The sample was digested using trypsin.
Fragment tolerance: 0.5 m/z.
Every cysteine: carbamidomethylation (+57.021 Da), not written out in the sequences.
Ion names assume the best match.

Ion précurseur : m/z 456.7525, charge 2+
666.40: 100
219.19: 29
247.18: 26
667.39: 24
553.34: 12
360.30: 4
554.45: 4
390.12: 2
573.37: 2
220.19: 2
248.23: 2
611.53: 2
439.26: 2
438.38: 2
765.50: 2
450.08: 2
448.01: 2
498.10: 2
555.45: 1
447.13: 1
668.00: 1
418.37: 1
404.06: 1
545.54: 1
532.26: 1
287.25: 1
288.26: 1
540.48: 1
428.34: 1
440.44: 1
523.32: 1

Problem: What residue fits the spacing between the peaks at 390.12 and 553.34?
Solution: A gap of 163.22 fits tyrosine (Y), residue mass 163.06.

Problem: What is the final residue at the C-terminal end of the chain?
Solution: K (lysine).

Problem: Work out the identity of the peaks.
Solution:
390.12  y3 +WGK
553.34  y4 +Y
666.40  y5 +L
247.18  b2 +FV
360.30  b3 +L
219.19  a2
554.45  y4 isotope
667.39  y5 isotope

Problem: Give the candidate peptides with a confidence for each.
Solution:
* FVLYWGK, probability 99%

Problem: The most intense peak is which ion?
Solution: Ion: y5. m/z: 666.40. Corresponds to the last 5 residues (LYWGK), charge 1+.